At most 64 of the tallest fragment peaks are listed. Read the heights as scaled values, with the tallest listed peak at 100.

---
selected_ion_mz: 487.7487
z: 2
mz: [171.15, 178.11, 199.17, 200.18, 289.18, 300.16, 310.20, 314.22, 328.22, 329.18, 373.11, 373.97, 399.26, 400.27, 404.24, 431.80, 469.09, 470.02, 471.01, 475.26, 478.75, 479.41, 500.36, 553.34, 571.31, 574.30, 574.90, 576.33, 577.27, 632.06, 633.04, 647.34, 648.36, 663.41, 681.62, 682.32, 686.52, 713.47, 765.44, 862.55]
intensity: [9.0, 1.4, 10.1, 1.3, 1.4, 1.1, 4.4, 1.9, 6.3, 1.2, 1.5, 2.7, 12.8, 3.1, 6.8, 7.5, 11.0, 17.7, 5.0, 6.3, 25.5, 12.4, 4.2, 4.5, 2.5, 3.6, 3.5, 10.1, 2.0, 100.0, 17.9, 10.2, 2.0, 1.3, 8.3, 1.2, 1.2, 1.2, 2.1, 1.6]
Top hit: (+27.99)-LSVATADNR (confidence 0.75) or LS(+27.99)VATADNR (confidence 0.15)
The site of the modification is ambiguous.
Source protein: Elongation factor 3A (YEF3, P16521); Residues: 18-26; Precursor neutral mass: 973.483 Da
Annotated peaks (best match):
478.75  precursor-H2O^2
399.26  b4
647.34  y6
576.33  y5
404.24  y3
475.26  y4
328.22  b3
553.34  b6-H2O
310.20  b3-H2O
500.36  b5
400.27  b4 M+1
373.97  y7^2
571.31  b6
648.36  y6 M+1
577.27  y5 M+1
289.18  y2

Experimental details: The origin of the sample is Saccharomyces cerevisiae. Conditions of this sample: material: Snf2-GFP affinity purification; extract: GFP nanobody pull-down, in-gel trypsin digest. Digestion was done with trypsin. Mass spectrometer: Orbitrap Fusion. MS2 resolution: low (0.5 m/z tolerance).